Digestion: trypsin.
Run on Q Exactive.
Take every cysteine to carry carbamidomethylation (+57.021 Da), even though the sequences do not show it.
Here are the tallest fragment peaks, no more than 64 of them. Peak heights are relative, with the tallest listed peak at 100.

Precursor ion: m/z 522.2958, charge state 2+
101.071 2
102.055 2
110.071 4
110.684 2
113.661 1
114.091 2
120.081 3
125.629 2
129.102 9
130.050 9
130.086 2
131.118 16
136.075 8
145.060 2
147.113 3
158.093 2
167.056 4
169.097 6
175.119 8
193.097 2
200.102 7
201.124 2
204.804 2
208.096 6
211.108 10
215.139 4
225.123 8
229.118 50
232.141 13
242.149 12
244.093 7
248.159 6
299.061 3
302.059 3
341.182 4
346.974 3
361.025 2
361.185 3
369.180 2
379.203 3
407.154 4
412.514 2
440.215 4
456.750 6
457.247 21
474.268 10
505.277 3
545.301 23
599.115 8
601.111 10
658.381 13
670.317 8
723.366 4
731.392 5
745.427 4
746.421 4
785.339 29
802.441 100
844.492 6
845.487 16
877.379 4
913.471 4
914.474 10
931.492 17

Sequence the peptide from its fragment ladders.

The neutral mass calculated from the precursor m/z 522.2958 and charge 2+ is 1042.577 Da.

Stepping through the y ions from the C-terminus, beginning from water plus a proton (19.018):
y1 175.119: +156.101 = R
y2 232.141: +57.022 = G
y3 361.185: +129.044 = E
y4 474.268: +113.083 = L/I
y5 545.301: +71.033 = A
y6 658.381: +113.080 = L/I
y7 745.427: +87.046 = S
y8 802.441: +57.014 = G
Interval from the last y ion to the full peptide (MH+): 241.14 = a gap (could be L/I + Q, in either order)

Result: [gap 241.14]GSLALEGR, incomplete where a mass is shown. L stands for leucine or isoleucine, which have the same mass.

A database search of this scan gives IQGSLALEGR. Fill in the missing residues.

- IQ: calculated 241.143, observed 241.14
Total: 1042.577 Da calculated, 1042.577 Da from the precursor.

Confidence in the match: 99%
Fragment matches:
101.071	imm(Q)
102.055	imm(E)
145.060	int(GS)
158.093	y1-NH3
175.119	y1
201.124	int(SL)
225.123	b2-NH3
232.141	y2
242.149	b2
361.185	y3
369.180	b4-NH3
456.750	y9-H2O++
457.247	y4-NH3
474.268	y4
545.301	y5
658.381	y6
745.427	y7
802.441	y8
913.471	y9-NH3